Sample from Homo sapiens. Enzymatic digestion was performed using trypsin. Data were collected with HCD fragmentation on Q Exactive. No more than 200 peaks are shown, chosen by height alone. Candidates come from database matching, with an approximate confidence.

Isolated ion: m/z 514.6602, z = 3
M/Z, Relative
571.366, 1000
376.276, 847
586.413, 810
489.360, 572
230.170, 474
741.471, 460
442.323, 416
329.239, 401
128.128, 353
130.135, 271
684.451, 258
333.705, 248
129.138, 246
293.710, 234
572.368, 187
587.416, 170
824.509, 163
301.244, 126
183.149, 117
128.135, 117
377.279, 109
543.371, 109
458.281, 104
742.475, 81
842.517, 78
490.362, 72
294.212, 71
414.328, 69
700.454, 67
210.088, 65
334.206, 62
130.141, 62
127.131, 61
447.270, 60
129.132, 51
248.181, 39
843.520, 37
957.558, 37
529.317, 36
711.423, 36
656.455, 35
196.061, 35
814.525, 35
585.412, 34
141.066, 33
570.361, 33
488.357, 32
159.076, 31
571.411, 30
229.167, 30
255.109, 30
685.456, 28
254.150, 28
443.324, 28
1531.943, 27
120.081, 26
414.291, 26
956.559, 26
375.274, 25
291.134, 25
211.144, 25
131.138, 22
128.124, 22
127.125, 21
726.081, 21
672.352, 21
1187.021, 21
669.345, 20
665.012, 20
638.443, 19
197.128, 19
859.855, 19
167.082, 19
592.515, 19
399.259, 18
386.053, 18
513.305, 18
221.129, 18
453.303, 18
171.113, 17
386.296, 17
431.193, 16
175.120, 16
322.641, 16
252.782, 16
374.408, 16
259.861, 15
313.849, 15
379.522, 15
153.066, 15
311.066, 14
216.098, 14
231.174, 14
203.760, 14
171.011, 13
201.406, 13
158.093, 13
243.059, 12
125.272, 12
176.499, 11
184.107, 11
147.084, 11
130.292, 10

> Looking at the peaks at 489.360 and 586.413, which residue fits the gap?
The interval measures 97.053 and matches proline (P), residue mass 97.053.

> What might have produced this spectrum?
[+229.1629]-VIELGTNPLK[+229.1629] (very strong)

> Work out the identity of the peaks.
| m/z | ion |
|---|---|
| 127.125 | reporter |
| 127.131 | reporter |
| 128.124 | reporter |
| 128.128 | reporter |
| 128.135 | reporter |
| 129.132 | reporter |
| 129.138 | reporter |
| 130.135 | reporter |
| 130.141 | reporter |
| 131.138 | reporter |
| 141.066 | GT-18 internal |
| 159.076 | GT internal |
| 171.113 | LG internal |
| 183.149 | PL-28 internal |
| 211.144 | PL internal |
| 216.098 | TN internal |
| 230.170 | cleaved tag |
| 231.174 | cleaved tag+i |
| 293.710 | y3^2 |
| 294.212 | y3^2+i |
| 301.244 | a1 |
| 329.239 | b1 |
| 376.276 | y1 |
| 377.279 | y1+i |
| 414.328 | a2 |
| 442.323 | b2 |
| 443.324 | b2+i |
| 489.360 | y2 |
| 490.362 | y2+i |
| 543.371 | a3 |
| 571.366 | b3 |
| 572.368 | b3+i |
| 586.413 | y3 |
| 587.416 | y3+i |
| 656.455 | a4 |
| 684.451 | b4 |
| 685.456 | b4+i |
| 700.454 | y4 |
| 741.471 | b5 |
| 742.475 | b5+i |
| 814.525 | a6 |
| 824.509 | b6-18 |
| 842.517 | b6 |
| 843.520 | b6+i |
| 956.559 | b7 |